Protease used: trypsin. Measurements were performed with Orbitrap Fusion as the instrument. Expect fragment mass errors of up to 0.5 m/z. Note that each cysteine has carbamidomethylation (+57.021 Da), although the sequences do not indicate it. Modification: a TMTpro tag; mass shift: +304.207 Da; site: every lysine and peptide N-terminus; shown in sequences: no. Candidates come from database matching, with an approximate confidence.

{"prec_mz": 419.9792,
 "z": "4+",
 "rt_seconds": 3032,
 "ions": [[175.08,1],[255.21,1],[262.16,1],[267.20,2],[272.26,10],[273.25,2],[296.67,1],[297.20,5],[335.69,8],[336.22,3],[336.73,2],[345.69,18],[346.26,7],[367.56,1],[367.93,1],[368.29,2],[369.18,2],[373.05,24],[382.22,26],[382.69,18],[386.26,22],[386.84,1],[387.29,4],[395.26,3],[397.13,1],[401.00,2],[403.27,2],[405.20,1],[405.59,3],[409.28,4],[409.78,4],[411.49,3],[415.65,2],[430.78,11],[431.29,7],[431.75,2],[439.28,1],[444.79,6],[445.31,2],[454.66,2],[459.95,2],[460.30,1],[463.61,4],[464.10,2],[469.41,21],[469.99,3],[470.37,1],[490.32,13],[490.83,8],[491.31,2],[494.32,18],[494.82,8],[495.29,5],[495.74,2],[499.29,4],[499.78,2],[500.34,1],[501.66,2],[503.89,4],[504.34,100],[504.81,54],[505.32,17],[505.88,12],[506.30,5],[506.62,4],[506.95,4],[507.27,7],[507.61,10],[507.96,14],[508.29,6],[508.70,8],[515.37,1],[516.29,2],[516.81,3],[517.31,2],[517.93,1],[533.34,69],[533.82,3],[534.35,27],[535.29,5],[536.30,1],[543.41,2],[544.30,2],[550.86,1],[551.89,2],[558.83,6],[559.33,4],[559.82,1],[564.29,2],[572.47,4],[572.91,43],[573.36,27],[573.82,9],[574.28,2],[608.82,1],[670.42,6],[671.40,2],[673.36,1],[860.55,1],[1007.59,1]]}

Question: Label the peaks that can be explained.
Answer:
- y2, 272.26
- y3, 386.26
- y4, 533.34
- y5, 670.42
- y5++, 335.69
- y6++, 409.28
- y7++, 444.79
- y8++, 494.32
- b3++, 345.69
- b5++, 430.78
- b6++, 504.34
- b7++, 572.91
- b9+++, 469.41
- y3-NH3, 369.18
- y4-NH3, 516.29
- y5 isotope, 671.40

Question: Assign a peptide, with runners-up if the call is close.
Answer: RNDVAFHFNPR - confident

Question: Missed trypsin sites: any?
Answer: It contains 1, located after R1.

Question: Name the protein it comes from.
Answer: Galectin (LGALS3, G7MXY8), residues 150 to 160.

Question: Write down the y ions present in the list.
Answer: y2, y3, y4, y5, y6, y7 and y8.